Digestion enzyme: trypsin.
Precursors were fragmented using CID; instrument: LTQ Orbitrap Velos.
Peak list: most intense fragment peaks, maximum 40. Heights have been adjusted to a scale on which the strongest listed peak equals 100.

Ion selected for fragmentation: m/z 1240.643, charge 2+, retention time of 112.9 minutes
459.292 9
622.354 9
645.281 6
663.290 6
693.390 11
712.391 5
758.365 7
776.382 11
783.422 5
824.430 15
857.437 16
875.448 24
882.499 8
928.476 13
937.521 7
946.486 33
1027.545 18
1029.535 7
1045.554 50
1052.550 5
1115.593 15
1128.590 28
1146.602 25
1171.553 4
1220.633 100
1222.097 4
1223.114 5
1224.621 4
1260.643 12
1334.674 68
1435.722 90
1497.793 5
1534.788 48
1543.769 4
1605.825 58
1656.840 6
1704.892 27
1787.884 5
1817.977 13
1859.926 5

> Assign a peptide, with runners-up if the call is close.
YSPDSIIVAVTNPADIMAYALQK, confident

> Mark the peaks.
459.29 y4, 622.35 y5, 693.39 y6, 824.43 y7, 937.52 y8, 1052.55 y9, 1220.63 y11, 1334.67 y12, 1435.72 y13, 1534.79 y14, 1605.83 y15, 1704.89 y16, 1817.98 y17, 1115.59 y21^2, 663.29 b6, 776.38 b7, 875.45 b8, 946.49 b9, 1045.55 b10, 1146.60 b11, 1260.64 b12, 1543.77 b15, 1656.84 b16, 1787.88 b17, 645.28 b6-H2O, 758.37 b7-H2O, 857.44 b8-H2O, 928.48 b9-H2O, 1027.55 b10-H2O, 1128.59 b11-H2O

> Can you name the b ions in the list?
b6, b7, b8, b9, b10, b11, b12, b15, b16 and b17.

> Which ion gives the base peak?
It is y11 at m/z 1220.633: the last 11 residues (PADIMAYALQK), charge 1+.

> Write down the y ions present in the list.
y4, y5, y6, y7, y8, y9, y11, y12, y13, y14, y15, y16, y17 and y21.